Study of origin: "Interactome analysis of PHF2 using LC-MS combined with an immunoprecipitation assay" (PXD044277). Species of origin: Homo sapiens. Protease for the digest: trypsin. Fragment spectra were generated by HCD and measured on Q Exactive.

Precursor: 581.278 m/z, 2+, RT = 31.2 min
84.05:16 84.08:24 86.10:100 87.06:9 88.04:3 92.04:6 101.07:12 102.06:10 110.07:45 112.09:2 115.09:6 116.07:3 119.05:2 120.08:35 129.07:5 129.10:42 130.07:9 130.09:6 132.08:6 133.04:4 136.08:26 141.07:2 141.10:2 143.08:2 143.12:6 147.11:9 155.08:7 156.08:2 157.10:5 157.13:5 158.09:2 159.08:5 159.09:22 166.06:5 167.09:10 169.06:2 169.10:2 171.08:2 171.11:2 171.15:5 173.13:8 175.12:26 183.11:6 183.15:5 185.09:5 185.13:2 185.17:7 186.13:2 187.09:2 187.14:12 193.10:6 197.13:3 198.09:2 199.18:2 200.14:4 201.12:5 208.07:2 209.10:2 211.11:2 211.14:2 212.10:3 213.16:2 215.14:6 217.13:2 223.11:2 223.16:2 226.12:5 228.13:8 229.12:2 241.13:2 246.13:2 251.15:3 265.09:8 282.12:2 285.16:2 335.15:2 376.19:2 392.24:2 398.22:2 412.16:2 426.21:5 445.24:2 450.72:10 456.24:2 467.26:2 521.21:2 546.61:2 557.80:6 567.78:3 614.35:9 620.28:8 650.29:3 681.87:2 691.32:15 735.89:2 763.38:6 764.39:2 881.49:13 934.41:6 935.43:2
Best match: INGWAVE(+57.02)C(+57.02)R, probability 75%; else other, probability 25%
Fragment matches: immonium L/I (86.10), immonium N (87.06), immonium R-NH3 (112.09), immonium C(cam) (133.04), y1-NH3 (158.09), immonium W (159.09), y1 (175.12), a2 (200.14), b2-NH3 (211.11), b2 (228.13), b3 (285.16), y2 (335.15), y3 (521.21), y4 (620.28), y5 (691.32), y7 (934.41)